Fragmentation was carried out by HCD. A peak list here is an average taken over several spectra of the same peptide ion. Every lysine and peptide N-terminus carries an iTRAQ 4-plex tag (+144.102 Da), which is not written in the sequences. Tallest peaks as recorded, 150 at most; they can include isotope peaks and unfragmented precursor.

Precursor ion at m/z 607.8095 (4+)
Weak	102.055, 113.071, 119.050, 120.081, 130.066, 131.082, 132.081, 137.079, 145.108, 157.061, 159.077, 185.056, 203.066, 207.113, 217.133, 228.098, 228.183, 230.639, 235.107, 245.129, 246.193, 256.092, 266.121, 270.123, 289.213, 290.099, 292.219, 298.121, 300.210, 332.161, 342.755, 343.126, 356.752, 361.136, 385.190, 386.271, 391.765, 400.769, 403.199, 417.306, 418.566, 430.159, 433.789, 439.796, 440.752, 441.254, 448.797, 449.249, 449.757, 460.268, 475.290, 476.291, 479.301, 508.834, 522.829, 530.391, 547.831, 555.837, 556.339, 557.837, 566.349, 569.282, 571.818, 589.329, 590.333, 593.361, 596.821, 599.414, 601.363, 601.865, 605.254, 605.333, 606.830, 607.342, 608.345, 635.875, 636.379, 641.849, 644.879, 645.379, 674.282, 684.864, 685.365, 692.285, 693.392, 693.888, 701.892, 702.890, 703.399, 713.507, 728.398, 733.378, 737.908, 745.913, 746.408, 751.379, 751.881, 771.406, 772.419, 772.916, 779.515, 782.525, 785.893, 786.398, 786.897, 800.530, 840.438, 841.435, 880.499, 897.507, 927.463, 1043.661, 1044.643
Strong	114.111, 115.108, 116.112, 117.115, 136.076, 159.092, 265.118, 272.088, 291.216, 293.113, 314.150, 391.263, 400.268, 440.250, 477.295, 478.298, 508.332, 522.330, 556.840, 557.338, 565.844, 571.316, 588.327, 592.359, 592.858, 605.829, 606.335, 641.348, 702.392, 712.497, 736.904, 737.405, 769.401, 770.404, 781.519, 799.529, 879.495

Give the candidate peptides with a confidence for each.
KIS[Phospho]LSPFSASDSAYEWK (prob. 0.99)

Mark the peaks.
y(2) at 477.30, Imm-Y at 136.08, y(1) at 291.22, y(4) at 769.40, b(8)-H2O++ at 605.83, reporter at 115.11, y(2) iso1 at 478.30, reporter at 116.11, y(3)-H2O at 588.33, reporter at 117.12, reporter at 114.11, b(5)-H2O++ at 440.25, Imm-W at 159.09, b(7)-H3PO4++ at 522.33, internal-SPF-H2O at 314.15, b(7)++ at 571.32, internal-SDS-H2O at 272.09, y(4) iso1 at 770.40, b(9)-H2O++ at 641.35, b(11)-H3PO4++ at 702.39, b(5)-H2O at 879.50, b(8)-H3PO4++ at 565.84, internal-YE-CO at 265.12, b(5)-H3PO4 at 799.53, b(5)-H3PO4++ at 400.27, b(4)-H3PO4 at 712.50, internal-YE at 293.11, whole tag at 145.11, internal-SA at 159.08, y(3)-H2O iso1 at 589.33, b(11)-H3PO4++ iso1 at 702.89, b(5)-H2O++ iso1 at 440.75, b(9)-H2O++ iso1 at 641.85, b(12)-H2O++ at 785.89, y(2)-NH3 at 460.27, Imm-Y iso1 at 137.08, y(1) iso1 at 292.22, internal-SD at 203.07, b(9)-H3PO4++ at 601.36, internal-PF-CO at 217.13, b(7)-H3PO4++ iso1 at 522.83, b(7)++ iso1 at 571.82, internal-SPF at 332.16, y(5) at 840.44, b(3)-H3PO4 at 599.41, b(2) at 530.39, b(5)-H2O iso1 at 880.50, b(11)++ at 751.38, internal-SD-H2O at 185.06, b(10)-H3PO4++ at 644.88, internal-FS-CO at 207.11, b(9)-H3PO4++ iso1 at 601.87, b(10)-H2O++ at 684.86, b(8)-H3PO4++ iso1 at 566.35, internal-SA-CO at 131.08, Imm-E at 102.06, y(2)-NH3++ at 230.64, b(7)-H3PO4 at 1043.66, b(10)-H2O++ iso1 at 685.37, y(4) iso3 at 772.42, b(5) at 897.51, y(4) iso2 at 771.41, Imm-F at 120.08, b(4)-H3PO4++ at 356.75, b(4)-H3PO4 iso1 at 713.51, b(3)-H3PO4++ at 300.21, b(1) at 417.31, y(2) iso2 at 479.30, internal-PF at 245.13, internal-SDS at 290.10, b(12)-H2O++ iso1 at 786.40, b(5)-H3PO4 iso1 at 800.53, b(12)-H3PO4++ at 745.91, b(6)-H3PO4++ at 448.80, b(11)-H3PO4++ iso2 at 703.40, internal-FS at 235.11, internal-PFSASD at 605.25, y(5) iso1 at 841.44, b(12)-H3PO4++ iso1 at 746.41, b(5)-H2O++ iso2 at 441.25, b(10)-H3PO4++ iso1 at 645.38, y(6) at 927.46, b(11)++ iso1 at 751.88, internal-SASD at 361.14, internal-PFSA at 403.20, b(5)-H3PO4++ iso1 at 400.77, y(3)-H2O iso2 at 590.33, b(12)-H2O++ iso2 at 786.90, internal-YE-CO iso1 at 266.12